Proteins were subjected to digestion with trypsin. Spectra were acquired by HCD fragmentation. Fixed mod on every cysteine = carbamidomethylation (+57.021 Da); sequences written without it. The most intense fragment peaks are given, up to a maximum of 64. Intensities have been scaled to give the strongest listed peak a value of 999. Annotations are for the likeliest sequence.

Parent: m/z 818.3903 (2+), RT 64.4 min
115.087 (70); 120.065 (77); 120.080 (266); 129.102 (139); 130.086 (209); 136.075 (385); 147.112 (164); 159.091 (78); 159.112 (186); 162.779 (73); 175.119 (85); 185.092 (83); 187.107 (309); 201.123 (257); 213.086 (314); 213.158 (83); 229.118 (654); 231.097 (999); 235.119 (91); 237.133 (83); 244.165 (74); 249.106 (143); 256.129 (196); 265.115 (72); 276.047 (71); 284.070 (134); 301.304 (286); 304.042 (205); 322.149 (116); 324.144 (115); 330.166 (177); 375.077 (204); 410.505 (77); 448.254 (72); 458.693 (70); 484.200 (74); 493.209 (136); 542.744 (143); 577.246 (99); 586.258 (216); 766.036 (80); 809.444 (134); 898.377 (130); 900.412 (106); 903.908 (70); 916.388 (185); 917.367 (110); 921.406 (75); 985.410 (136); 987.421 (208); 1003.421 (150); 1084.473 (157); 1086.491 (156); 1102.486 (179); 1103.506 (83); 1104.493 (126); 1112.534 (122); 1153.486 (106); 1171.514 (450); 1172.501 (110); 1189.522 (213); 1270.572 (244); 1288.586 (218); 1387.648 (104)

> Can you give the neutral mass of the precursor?
1634.766 Da, from (m/z − 1.00728) × 2.

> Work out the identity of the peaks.
120.065 y1 +T, 249.106 y2 +E, 185.092 b2 +SP, 322.149 b3 +H, 916.388 b8, 1003.421 b9 +S, 1102.486 b10 +V, 1189.522 b11 +S, 1288.586 b12 +V, 1387.648 b13 +V, 231.097 y2-H2O, 330.166 y3-H2O, 898.377 b8-H2O, 985.410 b9-H2O, 493.209 b9-H2O++, 1084.473 b10-H2O, 542.744 b10-H2O++, 1171.514 b11-H2O, 586.258 b11-H2O++, 1270.572 b12-H2O, 159.112 internal-SV-CO, 187.107 internal-SV, 201.123 internal-VE-CO, 229.118 internal-VE, 235.119 internal-PH, 265.115 internal-TY, 324.144 internal-HW, 136.075 imm(Y), 159.091 imm(W)

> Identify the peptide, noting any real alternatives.
SPHWGSTYSVSVVET
Assignment confidence: confident, 99%

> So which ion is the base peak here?
m/z 231.097 = y2-H2O; the last 2 residues (ET), charge 1+ after loss of water.

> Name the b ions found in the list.
b2, b3, b8, b9, b10, b11, b12 and b13.

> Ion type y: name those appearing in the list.
y1 and y2.